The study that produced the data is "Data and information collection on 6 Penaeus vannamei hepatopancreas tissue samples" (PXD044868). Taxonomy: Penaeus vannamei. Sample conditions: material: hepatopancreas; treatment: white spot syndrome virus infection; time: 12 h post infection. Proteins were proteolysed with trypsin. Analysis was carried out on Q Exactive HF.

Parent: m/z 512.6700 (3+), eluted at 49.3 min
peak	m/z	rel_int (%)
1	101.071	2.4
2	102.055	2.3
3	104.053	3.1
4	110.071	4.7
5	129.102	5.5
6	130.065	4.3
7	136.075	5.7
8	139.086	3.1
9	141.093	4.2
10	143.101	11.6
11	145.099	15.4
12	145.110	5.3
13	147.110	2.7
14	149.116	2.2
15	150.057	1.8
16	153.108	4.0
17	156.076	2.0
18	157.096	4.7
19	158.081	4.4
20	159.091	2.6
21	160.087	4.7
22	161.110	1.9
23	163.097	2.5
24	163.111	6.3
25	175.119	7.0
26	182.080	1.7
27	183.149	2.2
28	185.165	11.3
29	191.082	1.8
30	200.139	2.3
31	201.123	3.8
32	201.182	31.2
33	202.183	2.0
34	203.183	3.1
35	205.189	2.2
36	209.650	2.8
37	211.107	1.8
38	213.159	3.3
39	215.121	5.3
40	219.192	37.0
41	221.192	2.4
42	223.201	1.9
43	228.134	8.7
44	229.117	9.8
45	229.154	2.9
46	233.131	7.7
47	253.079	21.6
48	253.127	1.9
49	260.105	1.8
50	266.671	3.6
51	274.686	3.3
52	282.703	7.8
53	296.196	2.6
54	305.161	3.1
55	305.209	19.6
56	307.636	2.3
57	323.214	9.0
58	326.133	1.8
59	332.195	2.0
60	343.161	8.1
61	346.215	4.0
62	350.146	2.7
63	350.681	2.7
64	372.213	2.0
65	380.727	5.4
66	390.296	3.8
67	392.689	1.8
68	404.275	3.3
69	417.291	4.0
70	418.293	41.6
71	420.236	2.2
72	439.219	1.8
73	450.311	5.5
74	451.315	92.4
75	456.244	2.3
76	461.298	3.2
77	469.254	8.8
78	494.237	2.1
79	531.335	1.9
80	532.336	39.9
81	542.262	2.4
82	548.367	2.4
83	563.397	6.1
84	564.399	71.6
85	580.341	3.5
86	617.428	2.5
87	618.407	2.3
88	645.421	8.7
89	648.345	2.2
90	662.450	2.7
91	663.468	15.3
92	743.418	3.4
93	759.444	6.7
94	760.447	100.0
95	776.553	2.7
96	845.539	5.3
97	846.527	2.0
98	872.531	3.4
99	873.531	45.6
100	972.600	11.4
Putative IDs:
#1 (itraq8)-INLDLVIK(itraq8) 0.99
Modifications: an iTRAQ 8-plex tag on the N-terminus and an iTRAQ 8-plex tag on K8; Molecular formula: C57[13C]14H126N16[15N]2O18; Error: -1.7 ppm; Explained intensity: 59%; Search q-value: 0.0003; Protein match: Putative EF-hand domain-containing protein D2-like (C7M84_000241, A0A3R7N9P4); Residues: 95-102; Order taken from the database: none
Assignments: 451.32 y1 +K(itraq8) | 564.40 y2 +I | 282.70 y2++ | 663.47 y3 +V | 776.55 y4 +L | 418.29 b1 +(itraq8)-I | 532.34 b2 +N | 645.42 b3 +L | 760.45 b4 +D | 873.53 b5 +L | 972.60 b6 +V | 743.42 b4-NH3 | 390.30 a1 | 617.43 a3 | 845.54 a5 | 185.17 int. LV-CO | 200.14 int. NL-CO | 201.12 int. LD-CO | 213.16 int. LV | 228.13 int. NL | 229.12 int. LD | 343.16 int. NLD | 456.24 int. NLDL | 305.21 cleaved tag